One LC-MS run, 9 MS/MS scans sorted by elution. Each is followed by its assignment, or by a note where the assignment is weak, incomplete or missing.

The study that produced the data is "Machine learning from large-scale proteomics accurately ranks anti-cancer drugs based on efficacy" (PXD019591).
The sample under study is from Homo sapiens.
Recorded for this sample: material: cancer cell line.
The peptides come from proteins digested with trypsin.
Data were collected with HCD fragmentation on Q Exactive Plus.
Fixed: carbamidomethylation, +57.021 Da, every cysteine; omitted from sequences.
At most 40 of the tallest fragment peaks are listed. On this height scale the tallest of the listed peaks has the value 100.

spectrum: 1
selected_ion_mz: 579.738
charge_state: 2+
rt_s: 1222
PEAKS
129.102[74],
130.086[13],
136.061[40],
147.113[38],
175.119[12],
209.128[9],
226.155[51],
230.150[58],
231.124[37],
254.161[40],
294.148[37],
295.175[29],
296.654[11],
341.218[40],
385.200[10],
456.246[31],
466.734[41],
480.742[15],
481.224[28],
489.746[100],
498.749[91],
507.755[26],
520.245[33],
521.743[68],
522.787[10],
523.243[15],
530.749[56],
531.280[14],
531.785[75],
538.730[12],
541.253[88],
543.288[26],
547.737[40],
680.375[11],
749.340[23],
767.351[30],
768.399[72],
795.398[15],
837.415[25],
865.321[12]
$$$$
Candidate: RPMSS[+79.9663]PEM[+15.9949]K [0.70]; else RPMS[+79.9663]SPEM[+15.9949]K [0.25]
Fragment annotation, taking the likeliest candidate: y1-H2O (129.102), y1-NH3 (130.086), y1 (147.113), y2-CH4SO (230.150), b2 (254.161), y2 (294.148), b3 (385.200), y4-CH4SO (456.246), y4 (520.245), prec-H3PO4(2+) (530.749), b5-H3PO4 (541.253), prec-CH4SO(2+) (547.737), b7-H3PO4 (767.351), b7 (865.321)

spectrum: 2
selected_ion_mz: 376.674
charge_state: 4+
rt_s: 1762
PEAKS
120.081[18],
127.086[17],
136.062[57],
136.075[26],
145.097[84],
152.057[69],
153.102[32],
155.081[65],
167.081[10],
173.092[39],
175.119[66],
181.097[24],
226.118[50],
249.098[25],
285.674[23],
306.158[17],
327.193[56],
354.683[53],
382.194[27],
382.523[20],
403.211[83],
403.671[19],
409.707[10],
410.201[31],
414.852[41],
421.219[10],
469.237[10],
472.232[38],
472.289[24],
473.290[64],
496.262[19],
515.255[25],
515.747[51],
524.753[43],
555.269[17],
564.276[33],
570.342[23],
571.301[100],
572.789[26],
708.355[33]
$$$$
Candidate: ATAPQTQHVS[+79.9663]PMR [0.99]
Fragment annotation: a2 (145.097), b2-H2O (155.081), b2 (173.092), y1 (175.119), b3-H2O (226.118), y2 (306.158), y6-H3PO4(2+) (354.683), y3 (403.211), y6(2+) (403.671), b5 (469.237), y4-H3PO4 (472.232), y5-H3PO4 (571.301), y6-H3PO4 (708.355)

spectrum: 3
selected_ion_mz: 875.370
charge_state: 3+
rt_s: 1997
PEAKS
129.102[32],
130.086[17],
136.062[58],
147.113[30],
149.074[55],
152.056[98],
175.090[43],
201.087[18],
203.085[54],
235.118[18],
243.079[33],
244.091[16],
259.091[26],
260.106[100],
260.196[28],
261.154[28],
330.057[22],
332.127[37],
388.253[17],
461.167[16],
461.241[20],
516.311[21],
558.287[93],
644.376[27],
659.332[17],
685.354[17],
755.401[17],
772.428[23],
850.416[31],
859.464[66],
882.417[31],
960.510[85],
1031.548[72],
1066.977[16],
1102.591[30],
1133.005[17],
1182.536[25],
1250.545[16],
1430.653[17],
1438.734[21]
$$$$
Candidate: MAEESSSSSSSSS[+79.9663]PTAATSQQQQLK [0.75]
Fragment annotation: y1-H2O (129.102), y1-NH3 (130.086), y1 (147.113), a2 (175.090), int. AE (201.087), b2 (203.085), int. EE (259.091), y2 (260.196), b3 (332.127), y3 (388.253), b4 (461.167), y4 (516.311), y5 (644.376), y13-H3PO4(2+) (685.354), y6-NH3 (755.401), y6 (772.428), y7 (859.464), y8 (960.510), y9 (1031.548), y10 (1102.591)

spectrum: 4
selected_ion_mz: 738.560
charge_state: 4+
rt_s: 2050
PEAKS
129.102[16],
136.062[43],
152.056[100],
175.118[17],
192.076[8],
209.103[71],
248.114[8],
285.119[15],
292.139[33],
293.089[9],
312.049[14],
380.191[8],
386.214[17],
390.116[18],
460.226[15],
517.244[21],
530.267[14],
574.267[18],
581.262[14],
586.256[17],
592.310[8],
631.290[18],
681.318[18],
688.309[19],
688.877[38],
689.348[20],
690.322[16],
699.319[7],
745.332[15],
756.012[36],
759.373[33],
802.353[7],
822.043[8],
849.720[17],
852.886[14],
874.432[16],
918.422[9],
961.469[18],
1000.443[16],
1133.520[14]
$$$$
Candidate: AHT[+79.9663]PTPGIYMGRPTHS[+79.9663]GGGGGGGGGGGGGGGGR [0.50]; else AHT[+79.9663]PTPGIYMGRPT[+79.9663]HSGGGGGGGGGGGGGGGGR [0.25]; else AHT[+79.9663]PT[+79.9663]PGIYMGRPTHSGGGGGGGGGGGGGGGGR [0.10]
Fragment annotation, taking the likeliest candidate: y1 (175.118), b2 (209.103), b3-H3PO4 (292.139), b3 (390.116), y6 (460.226), y7 (517.244), y8 (574.267), y9 (631.290), y10 (688.309), y11 (745.332), y12 (802.353), y23-H3PO4(2+) (852.886), y28-H3PO4(2+) (1133.520)

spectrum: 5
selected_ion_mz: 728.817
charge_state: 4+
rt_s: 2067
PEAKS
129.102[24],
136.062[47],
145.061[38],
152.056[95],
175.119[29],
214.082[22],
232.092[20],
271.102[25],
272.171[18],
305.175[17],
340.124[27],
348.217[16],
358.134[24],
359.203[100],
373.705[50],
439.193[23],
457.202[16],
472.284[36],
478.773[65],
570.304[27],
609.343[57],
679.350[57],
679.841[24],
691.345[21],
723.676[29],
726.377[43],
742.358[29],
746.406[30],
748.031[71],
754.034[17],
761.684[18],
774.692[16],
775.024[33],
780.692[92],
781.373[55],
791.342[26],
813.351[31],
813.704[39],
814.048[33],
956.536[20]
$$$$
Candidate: SGSGSVGNGSSRYS[+79.9663]PSQNS[+79.9663]PIHHIPSR [0.45]; else SGSGSVGNGSS[+79.9663]RYSPSQNS[+79.9663]PIHHIPSR [0.10]; else SGSGSVGNGS[+79.9663]SRYSPSQNS[+79.9663]PIHHIPSR [0.10]; else SGSGS[+79.9663]VGNGSSRYSPSQNS[+79.9663]PIHHIPSR [0.10]
Fragment annotation, taking the likeliest candidate: b2 (145.061), y1 (175.119), b3-H2O (214.082), b3 (232.092), b4-H2O (271.102), y5(2+) (305.175), b5-H2O (358.134), y3 (359.203), y6(2+) (373.705), b6-H2O (457.202), y4 (472.284), y8(2+) (478.773), y10-H3PO4(2+) (570.304), y5 (609.343), y13-H3PO4(2+) (726.377), y6 (746.406), y21(3+) (813.351), y8 (956.536)

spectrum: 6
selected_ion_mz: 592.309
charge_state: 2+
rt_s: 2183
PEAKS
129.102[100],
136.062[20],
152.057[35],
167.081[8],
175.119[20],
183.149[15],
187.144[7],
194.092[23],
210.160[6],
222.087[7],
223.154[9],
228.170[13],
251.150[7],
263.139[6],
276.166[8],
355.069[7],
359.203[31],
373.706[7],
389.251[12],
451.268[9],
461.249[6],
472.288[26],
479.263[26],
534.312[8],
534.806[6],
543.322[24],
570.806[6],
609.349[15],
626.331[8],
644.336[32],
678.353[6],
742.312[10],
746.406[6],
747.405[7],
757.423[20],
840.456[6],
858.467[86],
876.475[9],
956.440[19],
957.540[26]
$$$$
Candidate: KVTLGDT[+79.9663]LTR [0.98]
Fragment annotation: y1 (175.119), b2-H2O (210.160), b2 (228.170), y2 (276.166), y3 (389.251), y4-H3PO4 (472.288), prec-H3PO4(2+) (543.322), y6-H3PO4 (644.336), y6 (742.312), y7-H3PO4 (757.423), y8-H3PO4 (858.467), y8 (956.440), y9-H3PO4 (957.540)

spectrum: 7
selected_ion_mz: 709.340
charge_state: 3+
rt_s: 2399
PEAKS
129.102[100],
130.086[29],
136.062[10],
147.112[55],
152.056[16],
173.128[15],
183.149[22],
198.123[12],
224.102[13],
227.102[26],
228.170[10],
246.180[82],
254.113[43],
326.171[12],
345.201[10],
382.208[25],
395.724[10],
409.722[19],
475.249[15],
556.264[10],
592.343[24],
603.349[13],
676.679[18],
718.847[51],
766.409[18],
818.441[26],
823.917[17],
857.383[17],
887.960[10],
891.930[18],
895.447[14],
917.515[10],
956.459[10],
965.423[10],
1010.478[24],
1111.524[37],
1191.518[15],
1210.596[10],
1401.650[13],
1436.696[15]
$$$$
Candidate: S[+79.9663]PSKPLPEVTDEYKNDVK [0.85]; else SPS[+79.9663]KPLPEVTDEYKNDVK [0.15]
Fragment annotation, taking the likeliest candidate: y1-H2O (129.102), y1-NH3 (130.086), y1 (147.112), int. PE (227.102), y2-H2O (228.170), y2 (246.180), b3-H3PO4 (254.113), int. PEV (326.171), b7-H3PO4(2+) (345.201), b4-H3PO4 (382.208), b8-H3PO4(2+) (409.722), y4 (475.249), y9(2+) (556.264), b6-H3PO4 (592.343), y5 (603.349), prec-H3PO4(3+) (676.679), y12(2+) (718.847), y6 (766.409), b8-H3PO4 (818.441), y14(2+) (823.917), y15(2+) (887.960), b16-H3PO4(2+) (891.930), y7 (895.447), b9-H3PO4 (917.515), y8 (1010.478), y9 (1111.524), y10 (1210.596), y12 (1436.696)

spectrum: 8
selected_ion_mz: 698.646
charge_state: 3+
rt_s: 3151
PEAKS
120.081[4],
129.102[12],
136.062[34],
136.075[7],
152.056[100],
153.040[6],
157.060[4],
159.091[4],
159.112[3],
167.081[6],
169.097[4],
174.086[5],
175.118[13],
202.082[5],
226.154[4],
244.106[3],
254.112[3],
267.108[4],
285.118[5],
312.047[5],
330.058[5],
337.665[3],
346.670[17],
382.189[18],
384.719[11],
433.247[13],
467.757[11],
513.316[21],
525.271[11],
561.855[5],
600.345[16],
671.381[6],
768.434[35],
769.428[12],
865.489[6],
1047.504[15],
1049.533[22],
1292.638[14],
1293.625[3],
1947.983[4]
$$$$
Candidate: NSTGGTSVGWDS[+79.9663]PPASPLQR [0.99]
Fragment annotation: immonium W (159.091), int. PA (169.097), a2 (174.086), y1 (175.118), b2 (202.082), int. GW (244.106), b3-H2O (285.118), y7(2+) (384.719), y8(2+) (433.247), y9-H3PO4(2+) (467.757), y4 (513.316), y10-H3PO4(2+) (525.271), y5 (600.345), y6 (671.381), y7 (768.434), y8 (865.489), y10-H3PO4 (1049.533), y12-H3PO4 (1292.638)

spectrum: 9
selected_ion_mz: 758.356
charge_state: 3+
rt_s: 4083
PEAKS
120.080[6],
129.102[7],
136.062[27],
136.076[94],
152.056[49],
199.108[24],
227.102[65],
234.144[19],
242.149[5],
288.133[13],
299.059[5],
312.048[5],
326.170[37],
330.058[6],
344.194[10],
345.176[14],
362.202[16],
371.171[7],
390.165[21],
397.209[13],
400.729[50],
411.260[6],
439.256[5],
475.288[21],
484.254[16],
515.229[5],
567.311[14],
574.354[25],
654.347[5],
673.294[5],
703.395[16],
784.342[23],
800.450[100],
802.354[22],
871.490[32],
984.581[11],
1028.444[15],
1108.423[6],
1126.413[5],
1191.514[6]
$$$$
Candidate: TWTLCGT[+79.9663]PEYLAPEVIQSK [0.70]; else TWT[+79.9663]LCGTPEYLAPEVIQSK [0.25]
Fragment annotation, taking the likeliest candidate: y1-H2O (129.102), immonium Y (136.076), int. PE-CO (199.108), int. PE (227.102), y2 (234.144), int. IQ (242.149), b2 (288.133), int. PEV (326.170), y3-H2O (344.194), y3-NH3 (345.176), y3 (362.202), b3-H2O (371.171), int. PEY (390.165), int. APEV (397.209), y7(2+) (400.729), int. PEVI (439.256), y4 (475.288), b4-H2O (484.254), int. PEVIQ (567.311), y5 (574.354), int. PEVIQS (654.347), y6 (703.395), y7 (800.450), b7-H3PO4 (802.354), y8 (871.490), y9 (984.581), b9-H3PO4 (1028.444), b9-H2O (1108.423), b9 (1126.413), b10-H3PO4 (1191.514)